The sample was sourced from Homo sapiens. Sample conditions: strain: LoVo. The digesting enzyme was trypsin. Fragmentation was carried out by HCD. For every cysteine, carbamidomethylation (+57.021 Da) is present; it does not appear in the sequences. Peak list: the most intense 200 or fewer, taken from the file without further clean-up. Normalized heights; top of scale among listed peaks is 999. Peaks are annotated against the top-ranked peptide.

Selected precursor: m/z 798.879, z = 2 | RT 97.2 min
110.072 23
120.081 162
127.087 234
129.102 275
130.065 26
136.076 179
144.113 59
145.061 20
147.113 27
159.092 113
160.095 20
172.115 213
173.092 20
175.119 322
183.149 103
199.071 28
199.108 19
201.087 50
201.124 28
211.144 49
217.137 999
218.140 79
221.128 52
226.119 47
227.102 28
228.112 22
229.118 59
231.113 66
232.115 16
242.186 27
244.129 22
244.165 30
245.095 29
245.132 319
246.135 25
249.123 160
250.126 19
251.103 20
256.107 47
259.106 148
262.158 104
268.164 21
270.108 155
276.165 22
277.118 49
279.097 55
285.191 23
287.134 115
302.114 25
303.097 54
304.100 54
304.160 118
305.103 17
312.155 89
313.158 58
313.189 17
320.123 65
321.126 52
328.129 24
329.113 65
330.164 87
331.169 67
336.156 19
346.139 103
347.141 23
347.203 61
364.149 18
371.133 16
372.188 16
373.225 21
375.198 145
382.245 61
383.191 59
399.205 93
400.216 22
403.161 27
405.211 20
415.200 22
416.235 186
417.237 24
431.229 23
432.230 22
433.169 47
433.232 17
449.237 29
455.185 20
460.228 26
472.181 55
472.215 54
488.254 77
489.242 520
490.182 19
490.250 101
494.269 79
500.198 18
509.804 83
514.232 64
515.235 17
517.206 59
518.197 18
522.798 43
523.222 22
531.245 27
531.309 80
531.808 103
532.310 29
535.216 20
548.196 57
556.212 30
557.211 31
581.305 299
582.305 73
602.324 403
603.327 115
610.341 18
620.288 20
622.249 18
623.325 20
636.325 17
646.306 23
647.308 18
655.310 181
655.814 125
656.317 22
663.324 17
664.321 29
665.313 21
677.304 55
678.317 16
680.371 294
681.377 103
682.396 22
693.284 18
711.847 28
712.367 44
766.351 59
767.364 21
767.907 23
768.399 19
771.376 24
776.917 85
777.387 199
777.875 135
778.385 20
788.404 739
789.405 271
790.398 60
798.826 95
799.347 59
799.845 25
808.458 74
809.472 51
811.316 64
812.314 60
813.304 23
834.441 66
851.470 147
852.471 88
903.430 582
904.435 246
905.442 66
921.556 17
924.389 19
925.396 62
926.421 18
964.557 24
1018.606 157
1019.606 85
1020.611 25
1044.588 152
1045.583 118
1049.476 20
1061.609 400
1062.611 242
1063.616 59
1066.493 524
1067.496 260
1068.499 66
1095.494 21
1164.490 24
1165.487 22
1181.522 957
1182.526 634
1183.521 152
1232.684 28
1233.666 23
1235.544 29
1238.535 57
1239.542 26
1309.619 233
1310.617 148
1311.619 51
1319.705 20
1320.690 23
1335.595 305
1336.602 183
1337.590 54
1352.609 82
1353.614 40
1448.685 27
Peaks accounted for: imm Y at 136.076 | imm W at 159.092 | imm W M+1 at 160.095 | int. AE-CO at 173.092 | y1+ at 175.119 | int. AE at 201.087 | int. LK at 242.186 | int. KD at 244.129 | int. DY-CO at 251.103 | int. DY at 279.097 | y2-NH3+ at 287.134 | int. DW at 302.114 | y2+ at 304.160 | y3+ at 375.198 | b3-NH3+ at 399.205 | b3+ at 416.235 | b3+ M+1 at 417.237 | y4-NH3+ at 472.215 | y4+ at 489.242 | y4+ M+1 at 490.250 | b4-NH3+ at 514.232 | b4-NH3+ M+1 at 515.235 | y5+ at 602.324 | y5+ M+1 at 603.327 | y10-H2O++ at 646.306 | y10++ at 655.310 | y10++ M+1 at 655.814 | y10++ M+2 at 656.317 | y11++ at 711.847 | y6-NH3+ at 771.376 | y6+ at 788.404 | y6+ M+1 at 789.405 | y7+ at 903.430 | y7+ M+1 at 904.435 | y7+ M+2 at 905.442 | y8-NH3+ at 1049.476 | y8+ at 1066.493 | y8+ M+1 at 1067.496 | y8+ M+2 at 1068.499 | y9-NH3+ at 1164.490 | y9-NH3+ M+1 at 1165.487 | y9+ at 1181.522 | y9+ M+1 at 1182.526 | y9+ M+2 at 1183.521 | y10+ at 1309.619 | y10+ M+1 at 1310.617 | y10+ M+2 at 1311.619
Possible identities:
#1 [Carbamyl]-MLKDYDWINAER | 0.98
Modified residues: carbamylation on the N-terminus
Molecular formula: C70H105N19O22S
Calculated monoisotopic mass: 1595.7402 Da
Protein match: Structural maintenance of chromosomes protein 2 (SMC2, O95347)
Neutral mass: 1595.743 Da
Order not fixed by the main ion series: none